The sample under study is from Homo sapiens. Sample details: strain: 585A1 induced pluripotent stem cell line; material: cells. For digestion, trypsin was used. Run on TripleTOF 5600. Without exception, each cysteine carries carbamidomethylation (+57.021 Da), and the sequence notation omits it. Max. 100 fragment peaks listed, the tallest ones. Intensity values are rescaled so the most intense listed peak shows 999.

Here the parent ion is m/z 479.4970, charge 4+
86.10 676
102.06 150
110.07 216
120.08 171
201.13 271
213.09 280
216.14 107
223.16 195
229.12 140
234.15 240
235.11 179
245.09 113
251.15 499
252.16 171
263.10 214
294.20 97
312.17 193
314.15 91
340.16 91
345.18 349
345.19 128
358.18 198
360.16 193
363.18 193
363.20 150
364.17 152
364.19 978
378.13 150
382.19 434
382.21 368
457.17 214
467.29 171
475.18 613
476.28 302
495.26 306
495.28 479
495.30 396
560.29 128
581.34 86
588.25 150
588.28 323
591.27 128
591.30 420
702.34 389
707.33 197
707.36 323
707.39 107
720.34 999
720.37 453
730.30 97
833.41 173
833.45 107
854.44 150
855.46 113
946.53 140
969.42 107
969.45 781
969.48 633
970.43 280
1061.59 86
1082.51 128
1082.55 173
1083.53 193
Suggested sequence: HLMLPDFDLLEDIESK
Certainty: 99%
Close rivals: n/a
Modifications: none
Molecular formula: C86H135N19O28S
Calculated mass: 1913.9445 Da
Matched intensity: 56%
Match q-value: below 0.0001
Observed mass: 1913.959 Da
Order not shown by the fragments: H1-L2, P5-D6, S15-K16
Fragment ions:
  720.34 y6
  364.19 b3-H2O
  969.45 b8
  86.10 imm(L/I)
  251.15 b2
  495.28 b4
  382.19 b3
  591.30 y5
  702.34 y6-H2O
  345.18 y3-H2O
  707.36 b6
  476.28 y4
  213.09 int. PD
  234.15 y2
  110.07 imm(H)
  263.10 int. DF
  223.16 a2
  363.18 y3
  235.11 int. DF-CO
  833.41 y7
  1082.55 b9
  120.08 imm(F)
  102.06 imm(E)
  378.13 int. DFD
  854.44 b7
  946.53 y8
  216.14 y2-H2O